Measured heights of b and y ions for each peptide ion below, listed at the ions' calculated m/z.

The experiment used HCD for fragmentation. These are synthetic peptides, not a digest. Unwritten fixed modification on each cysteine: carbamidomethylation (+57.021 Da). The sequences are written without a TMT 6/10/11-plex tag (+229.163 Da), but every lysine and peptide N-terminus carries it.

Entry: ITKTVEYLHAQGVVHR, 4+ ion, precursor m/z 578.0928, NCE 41
175.119|44.0 y1
312.178|7.0 y2
343.254|7.0 b1
401.284|6.0 b3^2
411.246|6.0 y3
444.302|2.0 b2
451.807|15.0 b4^2
452.249|6.0 y8^2
501.342|21.0 b5^2
510.315|3.0 y4
515.313|3.0 b9^3
538.992|1.0 b10^3
565.863|100.0 b6^2
567.336|19.0 y5
581.678|2.0 b11^3
600.685|1.0 b12^3
647.395|67.0 b7^2
695.395|20.0 y6
703.937|25.0 b8^2
766.432|30.0 y7
772.466|1.0 b9^2
903.491|7.0 y8
999.593|2.0 b14^2
1130.719|2.0 b6

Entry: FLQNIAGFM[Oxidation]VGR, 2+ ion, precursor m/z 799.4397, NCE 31
175.119|61.0 y1
232.140|14.0 y2
331.209|17.0 y3
490.323|100.0 b2
618.381|41.0 b3
682.334|15.0 y6
732.424|19.0 b4
753.371|17.0 y7
845.508|32.0 b5
916.545|28.0 b6
973.567|30.0 b7
1108.557|22.0 y10
1120.635|24.0 b8
1267.671|8.0 b9

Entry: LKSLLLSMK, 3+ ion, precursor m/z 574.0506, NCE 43
343.254|33.0 b1
350.760|17.0 b2^2
376.276|52.0 y1
394.276|65.0 b3^2
450.818|100.0 b4^2
563.902|26.0 b6^2
594.348|67.0 y3
607.418|17.0 b7^2
672.938|2.0 b8^2
689.449|12.0 y8^2
700.512|5.0 b2
707.432|38.0 y4
787.544|7.0 b3
820.516|18.0 y5
900.628|8.0 b4
933.600|4.0 y6
1013.712|7.0 b5
1020.632|7.0 y7
1126.796|5.0 b6
1213.828|2.0 b7

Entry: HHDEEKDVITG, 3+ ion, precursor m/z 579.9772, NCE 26
177.087|37.5 y2
252.648|4.2 b2^2
290.171|8.3 y3
310.161|16.7 b3^2
367.229|12.5 b1
374.682|12.5 b4^2
439.204|8.3 b5^2
504.288|4.2 b2
617.822|16.7 y9^2
619.315|4.2 b3
675.346|45.8 b7^2
686.351|8.3 y10^2
724.880|100.0 b8^2
781.422|75.0 b9^2

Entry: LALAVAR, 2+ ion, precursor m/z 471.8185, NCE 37
175.119|71.0 y1
246.156|6.0 y2
343.254|22.0 b1
345.224|2.0 y3
414.291|27.0 b2
416.262|7.0 y4
527.375|43.0 b3
529.346|9.0 y5
598.413|100.0 b4
600.383|34.0 y6
697.481|38.0 b5
768.518|13.0 b6

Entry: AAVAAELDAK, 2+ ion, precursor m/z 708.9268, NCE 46
301.207|75.0 b1
372.244|100.0 b2
376.276|23.0 y1
447.313|49.0 y2
471.313|49.0 b3
542.350|34.0 b4
562.340|8.0 y3
613.387|16.0 b5
675.424|5.0 y4
742.430|12.0 b6
804.466|2.0 y5
855.514|2.0 b7
875.504|3.0 y6
946.541|3.0 y7
970.541|4.0 b8

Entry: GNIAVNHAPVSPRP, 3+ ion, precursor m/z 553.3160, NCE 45
116.071|5.0 y1
272.172|6.0 y2
287.192|6.0 b1
369.224|13.0 y3
401.235|49.0 b2
456.257|10.0 y4
468.267|4.0 b7^2
503.785|1.0 b8^2
514.319|70.0 b3
555.325|21.0 y5
585.356|100.0 b4
652.378|80.0 y6
684.424|43.0 b5
723.415|18.0 y7
798.467|47.0 b6
860.474|4.0 y8
974.517|1.0 y9

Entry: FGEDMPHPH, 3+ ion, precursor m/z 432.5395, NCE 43
156.077|78.0 y1
195.598|3.0 y3^2
244.124|5.0 y4^2
253.130|100.0 y2
377.239|27.0 b1
390.188|3.0 y3
434.260|39.0 b2
487.241|2.0 y4
563.303|32.0 b3
678.330|49.0 b4
809.370|1.0 b5

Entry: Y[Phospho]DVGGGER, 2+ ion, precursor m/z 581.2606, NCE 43
175.119|100.0 y1
304.162|7.0 y2
361.183|12.0 y3
418.204|17.0 y4
473.200|15.0 b1
475.226|24.0 y5
574.294|90.0 y6
588.227|93.0 b2
687.295|18.0 b3
689.321|15.0 y7
744.317|20.0 b4
801.338|21.0 b5
858.360|26.0 b6
987.402|17.0 b7

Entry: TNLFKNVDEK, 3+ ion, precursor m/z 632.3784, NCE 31
331.218|11.0 b1
376.276|16.0 y1
445.261|7.0 b2
505.318|59.0 y2
531.839|23.0 b5^2
558.345|9.0 b3
588.861|22.0 b6^2
595.861|12.0 y6^2
620.345|24.0 y3
638.395|24.0 b7^2
669.395|16.0 y7^2
695.908|100.0 b8^2
705.413|7.0 b4
719.414|8.0 y4
725.937|9.0 y8^2
760.430|16.0 b9^2
782.959|23.0 y9^2
1190.714|1.0 y6
1390.809|2.0 b8

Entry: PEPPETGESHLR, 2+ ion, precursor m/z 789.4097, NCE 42
175.119|66.0 y1
288.203|8.0 y2
425.262|8.0 y3
456.266|100.0 b2
512.294|36.0 y4
553.318|10.0 b3
561.781|6.0 y10^2
645.812|5.0 b10^2
698.358|8.0 y6
779.414|14.0 b5
799.406|28.0 y7
928.448|7.0 y8
1025.501|17.0 y9
1066.525|12.0 b8
1122.554|84.0 y10
1153.557|13.0 b9

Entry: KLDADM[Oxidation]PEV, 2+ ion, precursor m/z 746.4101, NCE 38
247.129|2.0 y2
344.182|19.0 y3
443.792|3.0 b4^2
491.217|1.0 y4
501.305|100.0 b5^2
574.823|15.0 b6^2
587.428|5.0 b1
623.349|1.0 b7^2
687.871|5.0 b8^2
700.512|2.0 b2
815.539|7.0 b3
886.576|2.0 b4
1001.603|21.0 b5
1148.639|3.0 b6

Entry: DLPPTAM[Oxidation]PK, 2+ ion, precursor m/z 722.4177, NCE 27
345.197|35.0 b1
346.204|3.0 y4^2
376.276|2.0 y1
445.254|1.0 y6^2
458.281|100.0 b2
473.328|33.0 y2
493.781|45.0 y7^2
550.323|5.0 y8^2
555.334|13.0 b3
620.364|6.0 y3
691.401|7.0 y4
753.434|4.0 b5
792.449|1.0 y5
824.472|6.0 b6
889.501|8.0 y6
971.507|9.0 b7
986.554|39.0 y7
1099.638|5.0 y8

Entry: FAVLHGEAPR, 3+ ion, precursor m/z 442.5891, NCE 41
175.119|14.0 y1
272.172|10.0 y2
333.670|10.0 y6^2
343.209|20.0 y3
377.239|40.0 b1
399.247|2.0 b5^2
427.758|3.0 b6^2
448.276|100.0 b2
472.251|6.0 y4
529.273|52.0 y5
547.344|61.0 b3
660.428|15.0 b4
666.332|13.0 y6
779.416|3.0 y7